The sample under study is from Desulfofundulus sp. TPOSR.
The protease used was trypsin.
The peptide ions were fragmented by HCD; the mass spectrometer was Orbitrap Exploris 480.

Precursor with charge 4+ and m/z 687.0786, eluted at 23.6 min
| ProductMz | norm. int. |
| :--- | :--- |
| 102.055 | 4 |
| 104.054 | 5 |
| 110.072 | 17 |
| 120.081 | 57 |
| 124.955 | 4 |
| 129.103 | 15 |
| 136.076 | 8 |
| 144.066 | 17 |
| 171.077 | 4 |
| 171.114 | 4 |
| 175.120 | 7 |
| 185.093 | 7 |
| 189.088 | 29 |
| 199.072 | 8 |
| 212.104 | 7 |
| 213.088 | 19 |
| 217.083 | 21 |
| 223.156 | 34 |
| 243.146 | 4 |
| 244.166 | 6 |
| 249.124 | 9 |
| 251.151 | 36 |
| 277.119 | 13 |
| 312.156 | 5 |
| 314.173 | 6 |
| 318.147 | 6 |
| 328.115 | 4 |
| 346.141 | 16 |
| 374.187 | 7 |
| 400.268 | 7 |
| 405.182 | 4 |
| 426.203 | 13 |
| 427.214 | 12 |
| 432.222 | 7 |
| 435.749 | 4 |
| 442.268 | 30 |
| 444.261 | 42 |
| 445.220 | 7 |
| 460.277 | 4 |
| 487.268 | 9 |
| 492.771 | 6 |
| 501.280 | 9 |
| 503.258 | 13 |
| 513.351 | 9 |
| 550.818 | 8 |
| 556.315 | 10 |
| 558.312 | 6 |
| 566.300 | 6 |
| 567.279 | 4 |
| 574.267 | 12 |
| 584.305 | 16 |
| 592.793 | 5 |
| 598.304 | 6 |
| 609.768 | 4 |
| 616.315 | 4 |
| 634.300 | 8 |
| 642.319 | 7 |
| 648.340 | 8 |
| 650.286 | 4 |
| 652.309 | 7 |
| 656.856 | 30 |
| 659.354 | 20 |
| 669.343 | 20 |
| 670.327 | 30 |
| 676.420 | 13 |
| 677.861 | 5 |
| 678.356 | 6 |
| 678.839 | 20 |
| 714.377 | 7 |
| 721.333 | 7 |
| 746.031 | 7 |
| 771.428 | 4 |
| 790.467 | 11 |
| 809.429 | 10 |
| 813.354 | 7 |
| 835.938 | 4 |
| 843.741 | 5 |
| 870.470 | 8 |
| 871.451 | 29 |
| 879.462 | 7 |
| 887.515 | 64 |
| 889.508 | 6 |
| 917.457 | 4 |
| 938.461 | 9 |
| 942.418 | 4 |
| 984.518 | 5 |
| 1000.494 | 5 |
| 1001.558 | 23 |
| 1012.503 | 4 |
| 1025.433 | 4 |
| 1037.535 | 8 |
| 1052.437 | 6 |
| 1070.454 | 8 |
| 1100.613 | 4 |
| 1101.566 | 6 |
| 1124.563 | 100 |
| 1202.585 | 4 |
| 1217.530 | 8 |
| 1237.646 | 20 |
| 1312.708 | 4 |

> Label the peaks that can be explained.
* 244.17 = y_2
* 400.27 = y_3
* 513.35 = y_4
* 676.42 = y_5
* 790.47 = y_6
* 887.52 = y_7
* 444.26 = y_7++
* 1001.56 = y_8
* 501.28 = y_8++
* 1100.61 = y_9
* 550.82 = y_9++
* 1312.71 = y_11
* 656.86 = y_11++
* 714.38 = y_12++
* 917.46 = y_16++
* 843.74 = y_21+++
* 217.08 = b_2
* 1217.53 = b_10
* 129.10 = y_1-H2O
* 435.75 = y_7-NH3++
* 984.52 = y_8-NH3
* 492.77 = y_8-NH3++
* 648.34 = y_11-NH3++
* 199.07 = b_2-H2O
* 346.14 = b_3-H2O
* 189.09 = a_2
* 312.16 = internal-PDV
* 328.12 = internal-DPD
* 405.18 = internal-FEQ
* 426.20 = internal-PDVN
* 102.06 = imm(E)
* 104.05 = imm(M)
* 120.08 = imm(F)
* 136.08 = imm(Y)

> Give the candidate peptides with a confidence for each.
{"DTFEQYKGM(ox)TTDPDVNPNYIRPK": "very high, 99%"}

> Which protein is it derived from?
Adenylylsulfate reductase subunit A (SAMN02745219_03058, A0A1M6L506, Desulfofundulus thermosubterraneus), residues 480 to 502.

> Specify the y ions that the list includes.
y2, y3, y4, y5, y6, y7, y8, y9, y11, y12, y16 and y21.